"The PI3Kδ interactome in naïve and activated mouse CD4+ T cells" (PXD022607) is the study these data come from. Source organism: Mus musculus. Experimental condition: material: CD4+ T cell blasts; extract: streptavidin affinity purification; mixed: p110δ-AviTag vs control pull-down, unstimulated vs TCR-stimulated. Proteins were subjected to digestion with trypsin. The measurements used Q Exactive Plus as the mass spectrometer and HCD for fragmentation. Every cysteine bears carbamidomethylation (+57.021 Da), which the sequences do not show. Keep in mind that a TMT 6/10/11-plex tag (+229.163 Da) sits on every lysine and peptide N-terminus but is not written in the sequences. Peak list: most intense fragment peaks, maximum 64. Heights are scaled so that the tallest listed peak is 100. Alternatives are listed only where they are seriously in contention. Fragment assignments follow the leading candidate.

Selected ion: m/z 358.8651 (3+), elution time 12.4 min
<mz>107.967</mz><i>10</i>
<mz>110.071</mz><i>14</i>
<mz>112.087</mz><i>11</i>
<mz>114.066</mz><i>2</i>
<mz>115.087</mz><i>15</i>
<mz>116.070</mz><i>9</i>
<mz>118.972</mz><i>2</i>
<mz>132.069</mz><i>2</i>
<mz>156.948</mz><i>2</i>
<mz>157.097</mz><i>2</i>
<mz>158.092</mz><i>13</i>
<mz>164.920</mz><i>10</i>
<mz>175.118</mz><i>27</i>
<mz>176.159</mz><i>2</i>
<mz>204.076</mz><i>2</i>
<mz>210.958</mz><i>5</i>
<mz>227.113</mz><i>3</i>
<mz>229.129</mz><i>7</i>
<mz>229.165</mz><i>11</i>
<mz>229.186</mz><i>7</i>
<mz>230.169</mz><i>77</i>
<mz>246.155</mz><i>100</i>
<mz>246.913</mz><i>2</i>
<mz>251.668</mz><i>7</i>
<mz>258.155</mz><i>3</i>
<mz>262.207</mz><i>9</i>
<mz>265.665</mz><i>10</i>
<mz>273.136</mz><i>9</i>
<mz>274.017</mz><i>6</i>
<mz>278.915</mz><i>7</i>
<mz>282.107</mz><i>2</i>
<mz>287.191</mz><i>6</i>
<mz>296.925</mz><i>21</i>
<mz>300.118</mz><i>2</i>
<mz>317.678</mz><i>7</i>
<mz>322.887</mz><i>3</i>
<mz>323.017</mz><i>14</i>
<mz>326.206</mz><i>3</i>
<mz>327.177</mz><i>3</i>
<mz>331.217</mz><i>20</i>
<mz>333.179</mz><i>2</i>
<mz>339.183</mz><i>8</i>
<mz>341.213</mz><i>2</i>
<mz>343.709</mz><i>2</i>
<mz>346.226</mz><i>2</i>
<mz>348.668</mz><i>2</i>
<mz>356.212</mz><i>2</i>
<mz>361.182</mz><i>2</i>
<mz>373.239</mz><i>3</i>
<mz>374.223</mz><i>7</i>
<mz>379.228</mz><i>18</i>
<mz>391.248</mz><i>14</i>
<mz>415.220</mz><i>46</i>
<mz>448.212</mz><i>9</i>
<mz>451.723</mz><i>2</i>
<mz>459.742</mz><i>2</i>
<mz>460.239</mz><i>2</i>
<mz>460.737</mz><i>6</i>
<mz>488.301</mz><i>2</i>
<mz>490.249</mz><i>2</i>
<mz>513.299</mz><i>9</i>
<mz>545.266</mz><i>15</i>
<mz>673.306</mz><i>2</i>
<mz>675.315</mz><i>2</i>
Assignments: R-NH3 immonium 112.087, y1-NH3 158.092, y1 175.118, y2-NH3 229.129, tag ion 230.169, y2 246.155, b3²⁺ 265.665, y5²⁺ 273.136, internal PSD-H2O 282.107, b1 287.191, internal PSD 300.118, a2 346.226, b2-H2O 356.212, y3 361.182, b2 374.223, b6²⁺ 415.220, y4 448.212, b3-NH3 513.299, y5 545.266
Suggested sequence: GSRPSDAR [99%]
Mods: only the fixed ones; Chemical formula: C40[13C]4H76N15[15N]O15; Mass error: -4.3 ppm; Backbone bonds with an ion: 7 of 7; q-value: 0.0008; Neutral mass: 1073.573 Da; Residues whose order the peaks leave open: none